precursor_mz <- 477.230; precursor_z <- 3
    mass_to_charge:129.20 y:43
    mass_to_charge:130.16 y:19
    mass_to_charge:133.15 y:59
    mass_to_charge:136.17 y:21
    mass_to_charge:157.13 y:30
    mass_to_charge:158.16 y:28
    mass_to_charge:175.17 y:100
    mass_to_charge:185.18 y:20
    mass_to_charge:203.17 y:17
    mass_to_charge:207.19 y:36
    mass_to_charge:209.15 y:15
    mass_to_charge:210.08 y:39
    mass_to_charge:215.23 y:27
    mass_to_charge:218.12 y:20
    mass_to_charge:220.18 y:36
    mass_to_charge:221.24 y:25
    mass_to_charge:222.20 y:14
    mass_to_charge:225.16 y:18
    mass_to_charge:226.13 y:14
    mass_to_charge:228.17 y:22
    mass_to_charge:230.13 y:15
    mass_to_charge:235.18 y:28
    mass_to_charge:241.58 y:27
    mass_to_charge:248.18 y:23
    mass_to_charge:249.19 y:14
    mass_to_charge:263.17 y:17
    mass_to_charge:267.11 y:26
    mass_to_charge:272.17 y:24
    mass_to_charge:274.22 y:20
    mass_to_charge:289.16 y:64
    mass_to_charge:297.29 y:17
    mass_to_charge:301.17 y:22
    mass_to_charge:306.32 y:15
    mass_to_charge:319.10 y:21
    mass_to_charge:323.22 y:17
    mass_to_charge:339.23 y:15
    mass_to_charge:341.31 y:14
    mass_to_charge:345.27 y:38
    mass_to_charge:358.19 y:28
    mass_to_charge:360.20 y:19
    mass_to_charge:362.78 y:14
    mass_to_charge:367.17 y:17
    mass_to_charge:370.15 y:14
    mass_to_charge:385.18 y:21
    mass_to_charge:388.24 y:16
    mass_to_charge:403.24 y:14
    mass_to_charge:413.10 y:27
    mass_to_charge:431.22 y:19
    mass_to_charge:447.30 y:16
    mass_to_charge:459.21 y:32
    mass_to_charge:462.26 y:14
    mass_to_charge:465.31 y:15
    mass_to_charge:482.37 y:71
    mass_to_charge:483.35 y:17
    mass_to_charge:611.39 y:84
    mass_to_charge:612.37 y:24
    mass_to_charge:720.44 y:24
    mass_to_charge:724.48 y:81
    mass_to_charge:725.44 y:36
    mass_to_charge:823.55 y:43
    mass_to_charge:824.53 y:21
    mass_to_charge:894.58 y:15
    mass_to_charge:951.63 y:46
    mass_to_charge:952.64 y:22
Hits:
1) C(+57.02)SAC(+57.02)GAVIEHAVR, 99%
PTMs: carbamidomethylation on C1 and carbamidomethylation on C4 | Monoisotopic mass: 1428.6602 Da | Species: Trypanosoma brucei
Explained peaks: 133.15 = a1; 157.13 = y1-18; 175.17 = y1; 220.18 = a2; 230.13 = b2-18; 248.18 = b2; 274.22 = y2; 301.17 = b3-18; 306.32 = y5(2+); 319.10 = b3; 345.27 = y3; 362.78 = y6(2+); 465.31 = y4-17; 482.37 = y4; 483.35 = y4 13C; 611.39 = y5; 612.37 = y5 13C; 724.48 = y6; 725.44 = y6 13C; 823.55 = y7; 824.53 = y7 13C; 894.58 = y8; 951.63 = y9; 952.64 = y9 13C

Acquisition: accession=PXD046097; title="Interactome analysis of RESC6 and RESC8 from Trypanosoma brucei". This sample is of Trypanosoma brucei origin. Recorded for this sample: strain: procyclic form 29-13; material: mitochondrial extract; extract: streptavidin pulldown of biotinylated proteins; genotype: RESC8-TurboID, RESC14 RNAi. Proteolysis was carried out with trypsin. MS/MS on Orbitrap Fusion Lumos, fragmentation by HCD. Fragments were measured at unit resolution, so match them within 0.5 m/z.